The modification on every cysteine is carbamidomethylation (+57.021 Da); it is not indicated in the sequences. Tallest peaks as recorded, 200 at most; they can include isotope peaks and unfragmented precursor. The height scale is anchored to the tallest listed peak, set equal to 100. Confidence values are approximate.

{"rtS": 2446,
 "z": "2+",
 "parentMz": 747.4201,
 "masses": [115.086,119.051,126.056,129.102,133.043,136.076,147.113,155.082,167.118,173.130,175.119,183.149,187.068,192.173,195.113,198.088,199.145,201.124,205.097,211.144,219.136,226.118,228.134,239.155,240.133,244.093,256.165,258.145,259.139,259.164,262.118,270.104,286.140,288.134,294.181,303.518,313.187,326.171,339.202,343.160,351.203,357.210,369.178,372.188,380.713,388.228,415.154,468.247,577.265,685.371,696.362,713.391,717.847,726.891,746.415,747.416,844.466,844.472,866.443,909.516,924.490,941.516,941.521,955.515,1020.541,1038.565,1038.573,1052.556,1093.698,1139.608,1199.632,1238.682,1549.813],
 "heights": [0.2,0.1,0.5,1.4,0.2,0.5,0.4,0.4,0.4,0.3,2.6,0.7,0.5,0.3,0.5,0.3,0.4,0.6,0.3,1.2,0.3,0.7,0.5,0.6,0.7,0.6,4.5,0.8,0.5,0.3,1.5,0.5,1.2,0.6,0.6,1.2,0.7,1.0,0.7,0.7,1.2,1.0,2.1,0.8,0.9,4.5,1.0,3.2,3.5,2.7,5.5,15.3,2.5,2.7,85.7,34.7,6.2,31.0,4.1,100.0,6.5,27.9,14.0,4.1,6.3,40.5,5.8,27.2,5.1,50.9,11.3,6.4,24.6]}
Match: GVVVTEPVPIDVNR (99%)
Mods: none
Elemental formula: C66H112N18O21
Theoretical neutral mass: 1492.8249 Da
Error: +0.5 ppm
Organism: Chlamydomonas reinhardtii
Order taken from the database: G1-V3, P7-V8, P9-D11, V12-N13
Annotated peaks: 175.119 [y1] | 388.228 [y3] | 713.391 [y6] | 909.516 [y8] | 1038.565 [y9] | 1139.608 [y10] | 1238.682 [y11] | 256.165 [b3] | 696.362 [y6-NH3] | 1020.541 [y9-H2O] | 129.102 [a2] | 747.416 [prec^2] | 173.130 [int(VT-CO)] | 183.149 [int(PI-CO)] | 199.145 [int(VV)] | 201.124 [int(VT)] | 211.144 [int(PI)] | 294.181 [int(PVP)] | 326.171 [int(EPV)]
Further peaks fit a co-eluting peptide: GFGAVEGAPPGVFPGAAAGPGGNKR [z=3] - 205.097 [b2] | 262.118 [b3] | 685.371 [y7] | 1052.556 [y12] | 1199.632 [y13]

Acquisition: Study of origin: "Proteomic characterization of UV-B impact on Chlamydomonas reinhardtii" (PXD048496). Sample organism: Chlamydomonas reinhardtii. Recorded for this sample: material: cells, membrane-enriched pellet; treatment: control (UV-B blocked); time: 16 h; medium: High Salt Medium. Protein digestion was performed with trypsin. The peptides were measured on Q Exactive HF.